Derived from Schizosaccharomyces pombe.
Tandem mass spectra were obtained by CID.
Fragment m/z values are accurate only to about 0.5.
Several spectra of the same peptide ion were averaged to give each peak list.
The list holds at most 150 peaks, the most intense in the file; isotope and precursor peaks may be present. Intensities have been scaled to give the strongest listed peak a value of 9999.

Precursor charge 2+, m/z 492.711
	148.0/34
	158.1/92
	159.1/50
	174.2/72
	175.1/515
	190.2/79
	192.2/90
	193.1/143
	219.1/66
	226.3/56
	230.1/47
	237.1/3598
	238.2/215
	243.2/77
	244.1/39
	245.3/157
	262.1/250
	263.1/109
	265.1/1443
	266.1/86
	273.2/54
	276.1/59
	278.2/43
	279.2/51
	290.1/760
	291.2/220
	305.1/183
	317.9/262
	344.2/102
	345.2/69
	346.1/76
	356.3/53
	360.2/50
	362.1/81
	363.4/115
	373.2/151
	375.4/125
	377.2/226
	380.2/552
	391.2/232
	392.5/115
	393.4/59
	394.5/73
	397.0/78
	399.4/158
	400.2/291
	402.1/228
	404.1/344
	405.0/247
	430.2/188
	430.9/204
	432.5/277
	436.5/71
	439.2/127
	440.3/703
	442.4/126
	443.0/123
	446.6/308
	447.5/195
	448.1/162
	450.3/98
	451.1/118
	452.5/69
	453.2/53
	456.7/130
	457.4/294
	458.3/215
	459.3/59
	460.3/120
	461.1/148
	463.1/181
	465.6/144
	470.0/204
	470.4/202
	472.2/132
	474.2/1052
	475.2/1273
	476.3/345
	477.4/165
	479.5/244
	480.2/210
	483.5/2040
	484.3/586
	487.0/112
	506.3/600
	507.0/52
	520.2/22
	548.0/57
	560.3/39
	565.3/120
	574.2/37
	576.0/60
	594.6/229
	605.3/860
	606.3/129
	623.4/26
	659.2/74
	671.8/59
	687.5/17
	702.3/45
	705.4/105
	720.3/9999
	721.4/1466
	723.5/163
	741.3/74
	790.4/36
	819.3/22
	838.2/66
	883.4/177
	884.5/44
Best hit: TYDVDEDK
Est. probability: 99%
Lower-ranked matches: nothing close
Molecular formula: C41H61N9O19
Bond coverage: 5 of 7
Source protein: Adenylate kinase isoenzyme 6 homolog (fap7, Q9UU88)
Position in protein: 58-65
Fragment assignments: 237.1 is a2, 262.1 is y2, 265.1 is b2, 380.2 is b3, 391.2 is y3, 483.5 is precursor-H2O^2+, 506.3 is y4, 605.3 is y5, 606.3 is y5 13C, 720.3 is y6, 721.4 is y6 13C